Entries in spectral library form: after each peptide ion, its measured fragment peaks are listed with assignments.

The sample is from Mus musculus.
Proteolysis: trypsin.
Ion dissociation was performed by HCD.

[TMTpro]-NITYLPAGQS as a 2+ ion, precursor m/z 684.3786
136.076 19 <imm. Y>
141.066 2
141.102 22 <internal-PA-CO>
152.034 2
169.061 8
169.097 27 <internal-PA>
183.149 1 <internal-LP-CO>
186.087 16 <internal-GQ>
198.087 2
199.071 4
211.144 1 <internal-LP>
216.098 13 <y(2)-H2O>
217.082 13 <y(2)-NH3>
226.119 17 <internal-PAG>
230.170 2
234.108 7 <y(2)>
243.145 18
256.093 6
257.125 4 <internal-AGQ>
273.119 8 <y(3)-H2O>
274.103 7 <y(3)-NH3>
291.130 5 <y(3)>
305.214 2 <cleaved tag>
308.193 6
326.182 4
344.156 2 <y(4)-H2O>
345.141 2 <y(4)-NH3>
354.177 29 <internal-PAGQ>
362.166 2 <y(4)>
372.152 3
389.724 3
390.226 5
419.257 16 <b(1)>
441.210 8 <y(5)-H2O>
442.191 6 <y(5)-NH3>
451.321 3
459.220 39 <y(5)>
467.261 2
504.347 5 <a(2)>
532.342 16 <b(2)>
572.304 4 <y(6)>
589.362 3
605.394 3 <a(3)>
615.378 15 <b(3)-H2O>
633.389 30 <b(3)>
671.377 3
751.449 2
752.427 4
768.458 11 <a(4)>
769.461 13
778.442 13 <b(4)-H2O>
779.445 18
796.452 56 <b(4)>
797.456 75
881.541 8 <a(5)>
882.544 13
892.523 2
893.513 1
909.536 53 <b(5)>
910.539 100
1007.596 2
1077.627 3 <b(7)>
1078.630 11
1135.651 5
Probability correct: 99%

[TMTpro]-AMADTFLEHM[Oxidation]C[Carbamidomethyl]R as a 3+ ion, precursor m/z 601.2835
120.081 100 <imm. F>
175.119 9 <y(1)>
221.129 7 <internal-TF-CO>
230.170 4
233.165 4
249.124 4 <internal-TF>
278.127 11 <y(4)-CH4SO^2>
310.126 9 <y(4)^2>
333.643 4
335.150 10 <y(2)>
365.641 4 <y(5)-H2O^2>
376.252 15 <b(1)>
388.701 6
397.706 7
399.190 5 <y(6)-CH4SO^2>
418.187 13 <y(3)-CH4SO>
418.238 4
431.190 6 <y(6)^2>
462.235 7
482.186 13 <y(3)>
488.334 7
507.293 20 <b(2)>
515.354 4
523.248 6 <y(8)-CH4SO^2>
540.944 3
549.262 3
555.246 37 <y(8)^2>
573.947 3
578.330 17 <b(3)>
579.951 24 <precursor-CH4SO^3>
595.282 3 <precursor-H2O^3>
616.399 4
619.244 27 <y(4)>
636.295 6
660.832 5 <b(9)^2>
666.279 4
684.288 35 <y(5)-CH4SO>
685.422 9
692.352 3
693.357 63 <b(4)>
703.433 8
737.343 10
748.287 32 <y(5)>
750.371 4
766.411 4 <a(5)>
776.394 24 <b(5)-H2O>
794.404 54 <b(5)>
797.373 30 <y(6)-CH4SO>
808.379 4
821.353 3
823.363 3
861.371 23 <y(6)>
913.479 6 <a(6)>
923.462 7 <b(6)-H2O>
934.422 3
941.473 32 <b(6)>
944.442 12 <y(7)-CH4SO>
952.434 8
1008.438 7 <y(7)>
1045.490 4 <y(8)-CH4SO>
1054.558 7 <b(7)>
1160.517 4 <y(9)-CH4SO>
1183.600 11 <b(8)>
1231.552 4 <y(10)-CH4SO>
Probability correct: 99%

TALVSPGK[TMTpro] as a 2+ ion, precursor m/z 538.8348
124.039 4
145.097 15 <a(2)>
157.097 2 <internal-SP-CO>
171.077 2
173.092 31 <b(2)>
185.092 3 <internal-SP>
185.128 2 <internal-AL>
185.165 6 <internal-LV-CO>
187.108 5 <internal-VS>
188.038 3
205.064 8
213.087 2
213.160 4 <internal-LV>
215.103 2
230.170 2
241.155 8
242.114 5 <internal-SPG>
260.125 3
268.166 2 <b(3)-H2O>
274.690 2
282.181 2 <internal-LVS-H2O>
284.197 2 <internal-ALV>
286.176 44 <b(3)>
300.192 5 <internal-LVS>
303.201 22
305.215 2 <cleaved tag>
323.226 1
328.187 3
337.712 2 <y(4)-H2O^2>
341.182 4 <internal-VSPG>
345.213 2
346.717 8 <y(4)^2>
353.251 1
353.752 3
355.198 3
357.250 5 <a(4)>
359.192 2
373.208 5
385.245 6 <b(4)>
388.288 2
427.255 1
436.256 2
444.281 3 <y(6)-NH3^2>
451.321 11 <y(1)>
454.265 2 <b(5)-H2O>
472.277 4 <b(5)>
505.801 2
508.343 17 <y(2)>
522.308 4
529.808 5
547.370 3
548.373 10
604.392 2
605.395 100 <y(3)>
674.419 2 <y(4)-H2O>
691.426 2
692.427 76 <y(4)>
759.453 2
760.452 4
791.495 14 <y(5)>
915.517 2
916.518 3
919.527 2
921.533 2
Probability correct: 99%

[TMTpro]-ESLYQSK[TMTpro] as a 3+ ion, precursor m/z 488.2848
136.076 100 <imm. Y>
147.044 2
171.077 3
181.097 5
198.087 1
199.072 2
226.164 2 <y(1)^2>
230.171 3
232.141 3
260.675 1 <y(2)-H2O^2>
269.680 3 <y(2)^2>
275.103 1
292.130 5 <internal-YQ>
305.214 3 <cleaved tag>
315.699 2
316.191 2
323.225 1
324.704 8 <y(3)-H2O^2>
325.196 1 <y(3)-NH3^2>
388.288 2
431.738 1
434.258 7 <b(1)>
435.575 1
451.321 19 <y(1)>
493.296 2 <a(2)>
503.280 6 <b(2)-H2O>
520.287 1
520.342 2 <y(2)-H2O>
521.290 30 <b(2)>
537.351 2
538.353 48 <y(2)>
588.369 1
606.379 13 <a(3)>
616.364 9 <b(3)-H2O>
631.375 4
633.371 2
634.373 71 <b(3)>
648.402 4 <y(3)-H2O>
649.385 15 <y(3)-NH3>
666.412 12 <y(3)>
769.443 5 <a(4)>
794.438 1
797.438 22 <b(4)>
829.475 1 <y(4)>
925.496 1 <b(5)>
Probability correct: 99%